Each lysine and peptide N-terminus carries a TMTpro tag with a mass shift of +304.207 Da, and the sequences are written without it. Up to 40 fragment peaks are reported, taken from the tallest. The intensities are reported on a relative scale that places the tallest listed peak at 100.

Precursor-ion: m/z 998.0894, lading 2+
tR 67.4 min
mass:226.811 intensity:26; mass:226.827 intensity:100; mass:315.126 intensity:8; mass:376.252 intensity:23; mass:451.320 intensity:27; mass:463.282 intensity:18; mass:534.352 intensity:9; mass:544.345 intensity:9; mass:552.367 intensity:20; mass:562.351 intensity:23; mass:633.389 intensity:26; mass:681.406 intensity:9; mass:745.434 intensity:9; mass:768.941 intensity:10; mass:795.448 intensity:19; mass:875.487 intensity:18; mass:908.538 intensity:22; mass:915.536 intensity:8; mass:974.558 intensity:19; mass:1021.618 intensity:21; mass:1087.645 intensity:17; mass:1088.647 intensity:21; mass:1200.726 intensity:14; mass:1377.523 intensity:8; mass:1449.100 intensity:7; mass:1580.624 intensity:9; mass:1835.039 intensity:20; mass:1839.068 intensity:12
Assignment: ASVAQNVILNETK, 99%
Molecular formula: C75[13C]14H153N19[15N]4O27
Calculated mass: 1994.1657 Da
Precursor error: -0.7 ppm
Explained intensity: 59%
Bonds covered: 11 of 12
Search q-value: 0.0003
From protein: Major outer membrane protein (Bd0427, Q6MQN4)
Residues: 286-298
Observed mass: 1994.164 Da
Order taken from the database: Q5-N6
Fragment annotation: b1 (376.252), y1 (451.320), b2 (463.282), a3 (534.352), b3-H2O (544.345), y2 (552.367), b3 (562.351), b4 (633.389), y3 (681.406), y4 (795.448), b6 (875.487), y5 (908.538), b7 (974.558), y6 (1021.618), b8 (1087.645), b8 iso1 (1088.647), b9 (1200.726)

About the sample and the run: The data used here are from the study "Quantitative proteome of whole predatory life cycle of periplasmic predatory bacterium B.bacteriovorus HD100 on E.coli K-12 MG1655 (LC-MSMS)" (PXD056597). The sample was sourced from Bdellovibrio bacteriovorus HD100. Sample conditions: strain: HD100 and K-12 MG1655; material: cell pellet; genotype: wild type; medium: Ca/HEPES buffer. enzyme=trypsin. Instrument for these spectra: Orbitrap Fusion Lumos.